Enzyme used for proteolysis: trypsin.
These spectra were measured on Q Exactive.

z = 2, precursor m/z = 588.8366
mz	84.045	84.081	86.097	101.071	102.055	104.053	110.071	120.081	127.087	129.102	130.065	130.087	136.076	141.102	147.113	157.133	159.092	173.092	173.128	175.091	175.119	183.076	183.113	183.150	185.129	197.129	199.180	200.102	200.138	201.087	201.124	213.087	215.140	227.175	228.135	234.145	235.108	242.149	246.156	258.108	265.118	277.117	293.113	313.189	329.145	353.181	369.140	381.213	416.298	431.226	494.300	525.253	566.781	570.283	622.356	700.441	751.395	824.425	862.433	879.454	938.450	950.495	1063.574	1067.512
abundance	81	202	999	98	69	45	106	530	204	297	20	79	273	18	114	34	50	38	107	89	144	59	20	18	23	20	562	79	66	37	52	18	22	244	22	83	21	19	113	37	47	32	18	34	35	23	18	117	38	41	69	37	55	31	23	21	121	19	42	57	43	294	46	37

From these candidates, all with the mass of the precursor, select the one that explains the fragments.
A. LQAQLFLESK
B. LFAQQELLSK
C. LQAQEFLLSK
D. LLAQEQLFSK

D
Counting the matched b and y ions gives 5 for A, 3 for B, 6 for C and 10 for D.

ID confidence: confident, 99%
Annotation: 84.045 is E-H2O immonium | 84.081 is K-NH3 immonium | 86.097 is L/I immonium | 101.071 is Q immonium | 102.055 is E immonium | 120.081 is F immonium | 129.102 is y1-H2O | 130.087 is y1-NH3 | 147.113 is y1 | 157.133 is internal LA-CO | 185.129 is internal LA | 199.180 is a2 | 200.102 is internal AQ | 227.175 is b2 | 234.145 is y2 | 235.108 is internal FS | 242.149 is internal QL | 258.108 is internal QE | 313.189 is internal LAQ | 329.145 is internal AQE | 381.213 is y3 | 431.226 is y7-H2O++ | 494.300 is y4 | 622.356 is y5 | 751.395 is y6 | 862.433 is y7-NH3 | 879.454 is y7 | 950.495 is y8 | 1063.574 is y9